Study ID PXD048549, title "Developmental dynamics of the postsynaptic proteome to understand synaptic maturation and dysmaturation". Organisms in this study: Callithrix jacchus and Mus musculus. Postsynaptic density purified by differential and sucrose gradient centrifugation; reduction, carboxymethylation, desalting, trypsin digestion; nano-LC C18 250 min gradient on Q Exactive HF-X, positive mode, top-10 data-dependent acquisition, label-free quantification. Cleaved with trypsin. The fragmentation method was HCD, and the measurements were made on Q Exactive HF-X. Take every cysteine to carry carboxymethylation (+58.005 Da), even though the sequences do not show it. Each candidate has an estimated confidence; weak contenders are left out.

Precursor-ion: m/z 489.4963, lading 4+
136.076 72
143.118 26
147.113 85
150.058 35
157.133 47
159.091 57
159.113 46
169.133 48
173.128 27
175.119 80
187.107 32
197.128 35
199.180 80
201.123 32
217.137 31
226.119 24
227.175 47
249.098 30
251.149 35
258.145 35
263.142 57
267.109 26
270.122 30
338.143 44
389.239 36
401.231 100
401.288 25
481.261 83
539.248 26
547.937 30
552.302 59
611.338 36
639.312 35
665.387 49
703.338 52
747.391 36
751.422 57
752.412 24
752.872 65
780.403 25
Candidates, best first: {"LAEHVQSLCDERDLLR": 0.99}
Chemical formula: C81H135N25O29S | Precursor mass error: -0.9 ppm | Protein's organism: Callithrix jacchus | Measured neutral mass: 1953.956 Da | Stretches of unproven order: L1-E3, S7-L8, C9-D10, E11-D13
Annotated peaks: 175.12 (y1); 401.29 (y3); 401.23 (y6++); 539.25 (y8++); 639.31 (y10++); 703.34 (y11++); 752.87 (y12++); 547.94 (y13+++); 226.12 (b4++); 157.13 (a2); 338.14 (AEH internal)